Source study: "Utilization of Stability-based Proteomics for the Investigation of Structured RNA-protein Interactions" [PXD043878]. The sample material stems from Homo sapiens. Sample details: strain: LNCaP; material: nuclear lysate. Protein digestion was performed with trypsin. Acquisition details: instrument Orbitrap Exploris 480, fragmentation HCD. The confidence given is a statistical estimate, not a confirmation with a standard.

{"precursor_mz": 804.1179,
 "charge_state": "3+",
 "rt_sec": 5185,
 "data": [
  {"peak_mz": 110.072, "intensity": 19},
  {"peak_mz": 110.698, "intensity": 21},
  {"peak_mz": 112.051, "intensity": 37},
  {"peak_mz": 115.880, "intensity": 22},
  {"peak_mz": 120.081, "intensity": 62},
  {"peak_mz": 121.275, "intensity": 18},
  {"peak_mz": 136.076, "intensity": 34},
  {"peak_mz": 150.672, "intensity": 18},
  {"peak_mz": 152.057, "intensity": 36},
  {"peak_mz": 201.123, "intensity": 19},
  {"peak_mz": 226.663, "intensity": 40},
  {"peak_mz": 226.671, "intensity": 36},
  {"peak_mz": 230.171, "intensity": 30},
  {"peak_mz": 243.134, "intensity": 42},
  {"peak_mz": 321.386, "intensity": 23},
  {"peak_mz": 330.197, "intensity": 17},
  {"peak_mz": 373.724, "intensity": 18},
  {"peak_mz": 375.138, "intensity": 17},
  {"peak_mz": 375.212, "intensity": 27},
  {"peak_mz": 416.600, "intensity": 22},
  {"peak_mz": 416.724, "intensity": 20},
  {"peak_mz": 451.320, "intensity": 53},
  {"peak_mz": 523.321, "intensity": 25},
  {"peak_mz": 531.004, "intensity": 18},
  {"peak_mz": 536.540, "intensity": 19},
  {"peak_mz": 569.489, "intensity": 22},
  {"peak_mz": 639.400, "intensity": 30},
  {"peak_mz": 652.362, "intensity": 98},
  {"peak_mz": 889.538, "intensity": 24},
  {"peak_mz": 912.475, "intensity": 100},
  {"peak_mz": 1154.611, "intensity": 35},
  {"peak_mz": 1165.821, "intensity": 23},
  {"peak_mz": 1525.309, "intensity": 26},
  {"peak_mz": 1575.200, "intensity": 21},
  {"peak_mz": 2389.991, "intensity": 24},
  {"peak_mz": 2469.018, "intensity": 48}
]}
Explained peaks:
y1	451.32
y3	639.40
b2	523.32
b3	652.36
b5	912.48
b7	1154.61
imm. F	120.08
imm. Y	136.08
Top candidate: (tmtpro)-AFEPYLEILEVYSTK(tmtpro)
Match probability: 90%
Modifications: a TMTpro tag on the N-terminus and a TMTpro tag on K15 | Elemental formula: C102[13C]14H178N18[15N]4O32 | Mass error: -0.4 ppm | Share of listed intensity explained: 38% | Cleavages seen: 6 of 14 | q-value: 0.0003 | Species: Homo sapiens | Observed mass: 2409.332 Da